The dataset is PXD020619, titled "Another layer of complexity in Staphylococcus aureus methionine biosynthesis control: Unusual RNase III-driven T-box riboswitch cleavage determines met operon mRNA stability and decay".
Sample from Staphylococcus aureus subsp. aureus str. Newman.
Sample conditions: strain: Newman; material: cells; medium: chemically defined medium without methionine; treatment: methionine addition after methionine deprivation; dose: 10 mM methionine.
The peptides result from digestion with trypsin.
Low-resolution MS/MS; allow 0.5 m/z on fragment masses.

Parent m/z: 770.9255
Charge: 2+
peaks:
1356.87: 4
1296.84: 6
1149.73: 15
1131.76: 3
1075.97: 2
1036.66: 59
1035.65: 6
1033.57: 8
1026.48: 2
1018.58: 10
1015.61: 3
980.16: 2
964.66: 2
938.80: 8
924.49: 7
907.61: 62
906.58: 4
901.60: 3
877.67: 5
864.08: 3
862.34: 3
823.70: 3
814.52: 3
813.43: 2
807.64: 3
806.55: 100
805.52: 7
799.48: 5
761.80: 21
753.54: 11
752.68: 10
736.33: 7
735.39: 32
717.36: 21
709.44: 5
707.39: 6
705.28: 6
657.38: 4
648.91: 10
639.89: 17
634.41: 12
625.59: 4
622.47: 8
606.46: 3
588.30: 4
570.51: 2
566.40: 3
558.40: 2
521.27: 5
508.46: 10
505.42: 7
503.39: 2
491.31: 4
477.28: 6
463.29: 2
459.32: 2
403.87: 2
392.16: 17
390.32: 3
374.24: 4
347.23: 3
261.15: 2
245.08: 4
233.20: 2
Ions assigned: y4 508.46 | y5 622.47 | y6 709.44 | y7 806.55 | y8 907.61 | y9 1036.66 | y10 1149.73 | y11 1296.84 | y11++ 648.91 | b2 245.08 | b3 392.16 | b4 505.42 | b5 634.41 | b6 735.39 | b9 1033.57 | b12 1356.87 | y4-NH3 491.31 | y9-H2O 1018.58 | y10-H2O 1131.76 | y11-H2O++ 639.89 | b3-H2O 374.24 | b6-H2O 717.36 | b7-H2O 814.52 | b8-H2O 901.60 | b9-H2O 1015.61 | a4 477.28 | a5 606.46 | parent-H2O++ 761.80 | b6 M+1 736.33 | y7 M+1 807.64
Ranking:
1. MLFIETPSNPLLR(+10.01) 0.99
Modified residues: a heavy SILAC label on R13
Elemental formula: C64[13C]6H115N13[15N]4O19S
Calculated monoisotopic mass: 1539.8359 Da
Error: +0.4 ppm
Intensity explained: 77%
Bond coverage: 9 of 12
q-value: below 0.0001
Measured neutral mass: 1539.836 Da